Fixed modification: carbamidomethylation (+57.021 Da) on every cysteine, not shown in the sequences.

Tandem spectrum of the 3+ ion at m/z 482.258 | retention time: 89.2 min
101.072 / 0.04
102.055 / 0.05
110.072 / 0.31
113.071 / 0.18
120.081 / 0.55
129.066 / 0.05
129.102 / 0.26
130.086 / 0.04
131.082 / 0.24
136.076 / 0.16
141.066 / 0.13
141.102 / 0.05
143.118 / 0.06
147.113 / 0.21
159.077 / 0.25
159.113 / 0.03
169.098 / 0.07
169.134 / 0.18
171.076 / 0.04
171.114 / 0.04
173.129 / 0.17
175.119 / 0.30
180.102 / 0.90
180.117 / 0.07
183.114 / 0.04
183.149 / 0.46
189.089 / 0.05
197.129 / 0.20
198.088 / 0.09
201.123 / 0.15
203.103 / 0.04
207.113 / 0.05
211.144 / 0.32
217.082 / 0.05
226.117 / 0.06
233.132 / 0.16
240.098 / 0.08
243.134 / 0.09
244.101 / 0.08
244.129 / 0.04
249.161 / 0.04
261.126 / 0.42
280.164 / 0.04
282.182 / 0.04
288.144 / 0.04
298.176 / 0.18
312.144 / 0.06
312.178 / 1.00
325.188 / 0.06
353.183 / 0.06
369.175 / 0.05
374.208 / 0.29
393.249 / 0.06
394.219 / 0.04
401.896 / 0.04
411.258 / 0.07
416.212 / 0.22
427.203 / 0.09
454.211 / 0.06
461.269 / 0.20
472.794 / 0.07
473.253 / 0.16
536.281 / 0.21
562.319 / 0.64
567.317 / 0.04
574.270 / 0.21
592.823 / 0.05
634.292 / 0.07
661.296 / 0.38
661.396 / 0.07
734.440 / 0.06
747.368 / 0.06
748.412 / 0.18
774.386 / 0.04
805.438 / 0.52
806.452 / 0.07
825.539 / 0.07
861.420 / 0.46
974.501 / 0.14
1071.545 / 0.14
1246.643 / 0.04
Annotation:
110.072	immonium H
120.081	immonium F
175.119	y1
197.129	b2-CH4SO
233.132	a2
261.126	b2
280.164	int. PIS-H2O
298.176	int. PIS
312.178	y2
374.208	b3
411.258	int. LPIS
427.203	y3
536.281	y9++
574.270	y4
592.823	y10++
661.296	y5
774.386	y6
861.420	y7
974.501	y8
1071.545	y9
Matches:
1. LM[+15.9949]LPISLSFDHR - firm
Mods: oxidation on M2
Chemical formula: C65H105N17O18S
Monoisotopic mass: 1443.7544 Da
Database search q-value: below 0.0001
Source protein: Dihydrolipoyllysine-residue acetyltransferase component of pyruvate dehydrogenase complex (aceF, P06959)
Organism: Escherichia coli
Precursor neutral mass: 1443.752 Da
Order not fixed by the main ion series: L1-M2

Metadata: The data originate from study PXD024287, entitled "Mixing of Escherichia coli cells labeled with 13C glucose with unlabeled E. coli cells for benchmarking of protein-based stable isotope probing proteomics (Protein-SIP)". The analysed material came from Escherichia coli. SDT lysis at 95 °C, FASP tryptic digestion; 400 ng peptides on a C18 precolumn and 50 cm PepMap C18 EASY-Spray column, 140 min gradient, Q Exactive Plus, MS1 resolution 70,000. Sample details: strain: K-12; material: cell pellet; medium: M9 minimal medium with glucose. Proteins were proteolysed with trypsin. Fragmentation: HCD; instrument: Q Exactive Plus.